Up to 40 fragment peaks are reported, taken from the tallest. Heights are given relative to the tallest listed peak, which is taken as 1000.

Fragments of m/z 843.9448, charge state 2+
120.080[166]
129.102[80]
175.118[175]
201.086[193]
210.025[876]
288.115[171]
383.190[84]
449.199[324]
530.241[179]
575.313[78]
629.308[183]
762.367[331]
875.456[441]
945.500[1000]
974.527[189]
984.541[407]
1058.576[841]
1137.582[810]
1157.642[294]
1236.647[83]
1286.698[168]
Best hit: AESLEVIGEAIKENGK
Assignment confidence: very likely, 90%
Modifications: none | Molecular formula: C72H123N19O27 | Theoretical neutral mass: 1685.8836 Da | Protein: Ribosomal protein uS12 methylthiotransferase RimO (rimO, Q88NL0) | Protein positions: 61-76 | Protein's organism: Pseudomonas putida | Measured neutral mass: 1685.875 Da | Stretches of unproven order: A1-E2, G8-I11, K12-K16
Assignments: 945.500 = y9+ | 1058.576 = y10+ | 762.367 = b15-NH3++ | 1157.642 = y11+ | 201.086 = b2+ | 629.308 = b6+ | 530.241 = b5+ | 288.115 = b3+ | 1286.698 = y12+ | 383.190 = b4-H2O+ | 129.102 = y1-H2O+ | 575.313 = y5+
Likely co-fragmented peptide: FTAEVYVLSKEEGGR/2 at m/z 842.93, with 175.118 = y1+ | 449.199 = b4+ | 875.456 = y8+ | 1137.582 = y10+ | 1236.647 = y11+

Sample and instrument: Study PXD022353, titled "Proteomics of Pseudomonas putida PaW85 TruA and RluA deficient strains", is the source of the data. The sample comes from Pseudomonas putida KT2440. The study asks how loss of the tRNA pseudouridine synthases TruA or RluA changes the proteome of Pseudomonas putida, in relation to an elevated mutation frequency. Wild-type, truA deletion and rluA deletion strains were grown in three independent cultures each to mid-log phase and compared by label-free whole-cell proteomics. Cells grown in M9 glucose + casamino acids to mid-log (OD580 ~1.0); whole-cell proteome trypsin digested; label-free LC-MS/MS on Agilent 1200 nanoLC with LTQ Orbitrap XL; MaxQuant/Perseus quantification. Experimental condition: strain: PaW85 (KT2440 isogenic); material: whole cells; genotype: wild type; medium: M9 glucose + casamino acids; time: mid-log phase. The peptides result from digestion with trypsin. Spectra from LTQ Orbitrap XL.